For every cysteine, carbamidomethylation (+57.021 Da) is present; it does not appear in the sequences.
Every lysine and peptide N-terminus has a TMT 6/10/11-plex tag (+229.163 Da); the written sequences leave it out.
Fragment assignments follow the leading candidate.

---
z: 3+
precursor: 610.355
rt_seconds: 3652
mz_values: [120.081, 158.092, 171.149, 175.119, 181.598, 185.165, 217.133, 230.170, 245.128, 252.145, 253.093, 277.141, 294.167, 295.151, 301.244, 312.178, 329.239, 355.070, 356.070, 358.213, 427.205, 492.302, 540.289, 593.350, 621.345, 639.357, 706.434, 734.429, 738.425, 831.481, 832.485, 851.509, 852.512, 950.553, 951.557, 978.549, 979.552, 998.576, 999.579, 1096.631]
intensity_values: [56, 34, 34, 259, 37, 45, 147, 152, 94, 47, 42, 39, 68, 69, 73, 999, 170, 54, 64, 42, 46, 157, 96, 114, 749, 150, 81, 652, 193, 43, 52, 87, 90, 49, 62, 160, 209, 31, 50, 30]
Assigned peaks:
ion	m/z
y1 +R	175.12
y2 +H	312.18
y3 +D	427.21
y4 +L	540.29
y5 +V	639.36
y6 +V	738.43
y7 +I	851.51
y8 +F	998.58
b1 +V	329.24
b2 +Y	492.30
b3 +E	621.35
b4 +L	734.43
b5 +P	831.48
b6 +F	978.55
y1-NH3	158.09
y2-H2O	294.17
y2-NH3	295.15
a1	301.24
a3	593.35
a4	706.43
a6	950.55
internal-PF-CO	217.13
internal-PF	245.13
internal-DH	253.09
internal-LPF	358.21
imm F	120.08
cleaved tag	230.17
y7+i	852.51
Likeliest peptide: VYELPFIVVLDHR, probability 0.99
Modified residues: only the fixed ones
Intensity explained: 87%
Taxon: Rattus norvegicus
Measured neutral mass: 1828.043 Da
Order not shown by the fragments: none

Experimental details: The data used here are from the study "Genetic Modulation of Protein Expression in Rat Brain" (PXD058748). Sampled organism(s): Rattus norvegicus. Recorded for this sample: material: whole brain. Digestion enzyme: trypsin. Spectra from Orbitrap Fusion, fragmentation method HCD.